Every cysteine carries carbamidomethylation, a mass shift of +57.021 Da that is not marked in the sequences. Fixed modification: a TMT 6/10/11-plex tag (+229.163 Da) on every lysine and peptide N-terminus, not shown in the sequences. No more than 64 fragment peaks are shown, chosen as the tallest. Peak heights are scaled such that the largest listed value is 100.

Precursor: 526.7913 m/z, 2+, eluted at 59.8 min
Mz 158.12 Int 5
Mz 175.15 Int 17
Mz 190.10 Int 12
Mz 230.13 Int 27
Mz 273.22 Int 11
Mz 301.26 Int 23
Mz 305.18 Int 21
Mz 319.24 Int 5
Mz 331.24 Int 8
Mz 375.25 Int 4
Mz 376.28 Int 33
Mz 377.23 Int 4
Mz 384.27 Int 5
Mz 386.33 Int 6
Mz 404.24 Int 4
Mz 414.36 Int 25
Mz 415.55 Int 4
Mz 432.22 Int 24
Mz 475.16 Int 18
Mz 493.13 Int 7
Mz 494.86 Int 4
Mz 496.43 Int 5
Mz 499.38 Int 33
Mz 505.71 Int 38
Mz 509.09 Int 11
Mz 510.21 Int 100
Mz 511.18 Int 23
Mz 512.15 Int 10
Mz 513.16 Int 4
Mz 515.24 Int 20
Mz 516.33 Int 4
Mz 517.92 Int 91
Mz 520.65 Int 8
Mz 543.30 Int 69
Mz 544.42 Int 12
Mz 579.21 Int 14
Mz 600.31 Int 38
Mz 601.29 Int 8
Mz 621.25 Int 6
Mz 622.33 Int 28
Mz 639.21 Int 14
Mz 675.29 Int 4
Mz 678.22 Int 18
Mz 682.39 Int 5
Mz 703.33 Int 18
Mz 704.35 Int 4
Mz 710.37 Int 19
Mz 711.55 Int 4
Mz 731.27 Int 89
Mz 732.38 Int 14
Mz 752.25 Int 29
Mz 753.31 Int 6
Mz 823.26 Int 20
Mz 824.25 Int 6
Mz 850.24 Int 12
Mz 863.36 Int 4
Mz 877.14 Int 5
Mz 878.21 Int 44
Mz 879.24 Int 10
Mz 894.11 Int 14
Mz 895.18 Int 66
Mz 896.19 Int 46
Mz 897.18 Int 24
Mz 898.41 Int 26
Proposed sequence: ALEGMFR
Confidence in the match: 99%
Lower-ranked matches: none found
Calculated mass: 1051.5687 Da
Precursor error: -0.7 ppm
From protein: GPI-anchor transamidase component GPAA1 (GPAA1, O43292)
Measured neutral mass: 1051.568 Da
Peak annotations:
* 158.12 = y1-NH3
* 175.15 = y1
* 273.22 = a1
* 301.26 = b1
* 305.18 = y2-NH3
* 386.33 = a2
* 414.36 = b2
* 415.55 = b2+i
* 493.13 = y4-NH3
* 510.21 = y4
* 511.18 = y4+i
* 515.24 = a3
* 517.92 = p-H2O(2+)
* 543.30 = b3
* 544.42 = b3+i
* 600.31 = b4
* 601.29 = b4+i
* 621.25 = y5-H2O
* 639.21 = y5
* 731.27 = b5
* 732.38 = b5+i
* 752.25 = y6
* 753.31 = y6+i
* 878.21 = b6
* 879.24 = b6+i

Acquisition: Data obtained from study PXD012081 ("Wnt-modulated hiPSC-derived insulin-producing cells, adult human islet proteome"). Sample origin: Homo sapiens. The study tests whether modulating Wnt signalling (WNT3A, WNT4, WNT5A, WNT5B, WNT5A plus WNT5B, or the tankyrase inhibitor G007-LK) helps hiPSC-derived stage 7 insulin-producing cells mature toward adult human islets. Cells from three hiPSC lines at stages S6, S7 day 7, S7 day 14 and Wnt-modulated S7 cells, together with pooled adult human islets, were compared by TMT 11-plex global proteomics. Each LC-MS run is one basic-pH fraction of a multiplexed pool, so each run holds all conditions. The sample: run type: fraction series; material: hiPSC-derived pancreatic endocrine cells and adult pancreatic islets (mixed in TMT pool); extract: basic pH reversed-phase peptide fraction. The protein sample was treated with trypsin for digestion. Measured on Orbitrap Fusion (CID). Low-resolution MS/MS; allow 0.5 m/z on fragment masses.